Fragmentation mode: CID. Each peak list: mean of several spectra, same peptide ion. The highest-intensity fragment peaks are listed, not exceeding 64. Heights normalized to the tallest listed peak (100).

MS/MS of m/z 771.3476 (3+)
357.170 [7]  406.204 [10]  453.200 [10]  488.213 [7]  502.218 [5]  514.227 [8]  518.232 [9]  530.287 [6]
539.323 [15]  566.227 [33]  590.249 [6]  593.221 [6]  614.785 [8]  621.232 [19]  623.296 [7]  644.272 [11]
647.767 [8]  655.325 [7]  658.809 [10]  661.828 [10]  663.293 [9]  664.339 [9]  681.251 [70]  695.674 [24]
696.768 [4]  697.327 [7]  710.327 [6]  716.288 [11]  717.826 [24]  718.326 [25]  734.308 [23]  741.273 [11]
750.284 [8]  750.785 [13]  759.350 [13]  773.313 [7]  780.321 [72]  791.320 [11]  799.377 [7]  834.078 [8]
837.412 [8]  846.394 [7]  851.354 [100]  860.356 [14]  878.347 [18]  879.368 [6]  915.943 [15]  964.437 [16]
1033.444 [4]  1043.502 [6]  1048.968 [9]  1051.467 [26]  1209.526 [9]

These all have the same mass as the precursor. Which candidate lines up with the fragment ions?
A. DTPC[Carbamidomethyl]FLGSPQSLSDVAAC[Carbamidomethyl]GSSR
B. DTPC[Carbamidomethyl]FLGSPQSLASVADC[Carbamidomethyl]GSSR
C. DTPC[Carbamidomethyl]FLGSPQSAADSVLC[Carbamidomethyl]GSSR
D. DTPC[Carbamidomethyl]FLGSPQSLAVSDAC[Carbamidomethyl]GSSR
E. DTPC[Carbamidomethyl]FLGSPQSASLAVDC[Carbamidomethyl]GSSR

E
The b and y ion matches total 9 for A, 11 for B, 10 for C, 9 for D and 13 for E.

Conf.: 0.99
Peak identities:
  406.204 y4
  566.227 y5 +C[Carbamidomethyl]
  681.251 y6 +D
  780.321 y7 +V
  851.354 y8 +A
  964.437 y9 +L
  1051.467 y10 +S
  1209.526 y12 +SA
  717.826 y14++ +PQ
  846.394 y17++ +LGS
  621.232 b5
  734.308 b6 +L
  791.320 b7 +G
  1033.444 y10-H2O
  716.288 b6-H2O
  773.313 b7-H2O
  860.356 b8-H2O
  518.232 internal PC[Carbamidomethyl]FL
  718.326 y14++ iso1